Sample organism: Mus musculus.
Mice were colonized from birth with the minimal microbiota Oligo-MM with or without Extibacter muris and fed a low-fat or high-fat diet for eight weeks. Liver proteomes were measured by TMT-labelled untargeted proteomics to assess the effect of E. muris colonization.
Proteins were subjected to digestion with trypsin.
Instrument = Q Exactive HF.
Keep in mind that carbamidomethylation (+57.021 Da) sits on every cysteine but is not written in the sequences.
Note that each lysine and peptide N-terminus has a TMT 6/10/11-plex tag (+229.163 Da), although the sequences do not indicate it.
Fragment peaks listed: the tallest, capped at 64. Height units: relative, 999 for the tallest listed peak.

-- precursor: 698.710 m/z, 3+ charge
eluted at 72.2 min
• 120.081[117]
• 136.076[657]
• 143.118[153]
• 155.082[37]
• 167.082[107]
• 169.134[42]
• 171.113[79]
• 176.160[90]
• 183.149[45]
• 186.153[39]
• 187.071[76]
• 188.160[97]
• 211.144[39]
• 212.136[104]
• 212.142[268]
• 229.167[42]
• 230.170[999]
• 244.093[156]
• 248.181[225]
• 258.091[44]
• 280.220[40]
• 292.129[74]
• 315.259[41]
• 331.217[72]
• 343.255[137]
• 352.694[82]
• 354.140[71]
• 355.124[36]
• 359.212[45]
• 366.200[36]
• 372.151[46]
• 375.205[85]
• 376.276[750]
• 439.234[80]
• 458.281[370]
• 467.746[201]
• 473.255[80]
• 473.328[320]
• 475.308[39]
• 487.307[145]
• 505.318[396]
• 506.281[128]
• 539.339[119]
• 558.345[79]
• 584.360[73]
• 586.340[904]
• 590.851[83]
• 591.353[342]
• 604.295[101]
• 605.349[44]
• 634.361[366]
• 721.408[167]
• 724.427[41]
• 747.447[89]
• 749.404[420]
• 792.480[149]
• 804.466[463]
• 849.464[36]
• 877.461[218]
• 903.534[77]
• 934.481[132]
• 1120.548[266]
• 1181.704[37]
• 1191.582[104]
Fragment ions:
- 376.276: y1
- 505.318: y2
- 634.361: y3
- 747.447: y4
- 804.466: y5
- 903.534: y6
- 343.255: b1
- 458.281: b2
- 586.340: b3
- 749.404: b4
- 877.461: b5
- 934.481: b6
- 1120.548: b8
- 1191.582: b9
- 487.307: y2-H2O
- 315.259: a1
- 558.345: a3
- 721.408: a4
- 849.464: a5
- 143.118: internal AV-CO
- 171.113: internal AV
- 187.071: internal AD
- 244.093: internal DQ
- 292.129: internal QY
- 372.151: internal QGAD
- 136.076: imm. Y
- 230.170: whole tag
Candidates, best first:
* IDQYQGADAVGLEEK (99%)
Chemical formula: C86[13C]8H150N20[15N]2O31
Calculated monoisotopic mass: 2093.1046 Da
Bond coverage: 13 of 14
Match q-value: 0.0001
Source protein: Thioredoxin-like protein 1 (Txnl1, Q8CDN6)
Neutral mass: 2093.108 Da
Stretches of unproven order: A7-D8